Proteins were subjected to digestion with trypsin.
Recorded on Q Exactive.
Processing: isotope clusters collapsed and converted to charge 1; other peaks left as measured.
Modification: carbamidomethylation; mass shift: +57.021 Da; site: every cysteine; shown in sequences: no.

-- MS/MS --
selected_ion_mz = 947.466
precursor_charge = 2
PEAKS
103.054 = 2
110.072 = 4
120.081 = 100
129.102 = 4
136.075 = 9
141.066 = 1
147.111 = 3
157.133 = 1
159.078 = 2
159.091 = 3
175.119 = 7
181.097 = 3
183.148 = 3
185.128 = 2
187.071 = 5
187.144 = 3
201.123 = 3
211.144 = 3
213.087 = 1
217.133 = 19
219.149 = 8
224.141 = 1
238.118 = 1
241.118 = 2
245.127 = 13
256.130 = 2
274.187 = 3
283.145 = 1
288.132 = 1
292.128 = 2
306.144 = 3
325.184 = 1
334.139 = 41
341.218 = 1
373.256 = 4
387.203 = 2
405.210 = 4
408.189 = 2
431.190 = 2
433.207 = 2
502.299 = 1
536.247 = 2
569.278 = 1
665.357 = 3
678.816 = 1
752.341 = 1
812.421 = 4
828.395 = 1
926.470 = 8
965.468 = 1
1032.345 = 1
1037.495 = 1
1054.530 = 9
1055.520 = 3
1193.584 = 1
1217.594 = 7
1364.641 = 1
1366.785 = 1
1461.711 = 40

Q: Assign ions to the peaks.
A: 175.119 [y1 +R], 274.187 [y2 +V], 373.256 [y3 +V], 502.299 [y4 +E], 665.357 [y5 +Y], 812.421 [y6 +F], 926.470 [y7 +N], 1054.530 [y8 +Q], 1217.594 [y9 +Y], 1461.711 [y11 +PF], 187.071 [b2 +AD], 334.139 [b3 +F], 433.207 [b4 +V], 1037.495 [y8-NH3], 159.078 [a2], 306.144 [a3], 405.210 [a4], 217.133 [internal-PF-CO], 245.127 [internal-PF], 292.128 [internal-YQ], 408.189 [internal-PFY], 536.247 [internal-PFYQ], 120.081 [F immonium], 136.075 [Y immonium]

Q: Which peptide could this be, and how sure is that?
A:
#1 ADFVPFYQNFYEVVR 99%

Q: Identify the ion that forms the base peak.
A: The signal at m/z 120.081 is annotated F immonium: the immonium ion of phenylalanine.

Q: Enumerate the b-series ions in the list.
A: b2, b3 and b4.